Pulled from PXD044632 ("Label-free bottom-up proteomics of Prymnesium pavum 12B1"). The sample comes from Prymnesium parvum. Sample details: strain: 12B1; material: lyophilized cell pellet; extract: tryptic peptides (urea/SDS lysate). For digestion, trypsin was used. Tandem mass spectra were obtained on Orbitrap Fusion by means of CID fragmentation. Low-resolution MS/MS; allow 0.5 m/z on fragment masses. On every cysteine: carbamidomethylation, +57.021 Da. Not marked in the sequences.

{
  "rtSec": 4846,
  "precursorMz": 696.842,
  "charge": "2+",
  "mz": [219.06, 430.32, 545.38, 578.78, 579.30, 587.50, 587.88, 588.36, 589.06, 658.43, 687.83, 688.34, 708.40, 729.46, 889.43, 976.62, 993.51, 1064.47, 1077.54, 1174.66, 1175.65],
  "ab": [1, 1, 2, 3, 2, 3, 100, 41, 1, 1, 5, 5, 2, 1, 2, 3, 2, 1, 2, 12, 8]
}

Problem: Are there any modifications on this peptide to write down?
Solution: Negative.

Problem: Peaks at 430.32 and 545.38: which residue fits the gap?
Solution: Subtraction gives 115.06, which matches the residue mass of aspartate (D) (115.03).

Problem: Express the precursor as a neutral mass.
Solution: From (m/z − 1.00728) × 2 we get 1391.669 Da.

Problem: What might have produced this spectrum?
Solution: SMPTSCALDLVAK
Match confidence: firm
Next best: none in contention

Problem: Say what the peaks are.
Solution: 430.32: y4; 545.38: y5; 976.62: y9; 1174.66: y11; 587.88: y11++; 219.06: b2; 578.78: y11-H2O++; 687.83: precursor-H2O++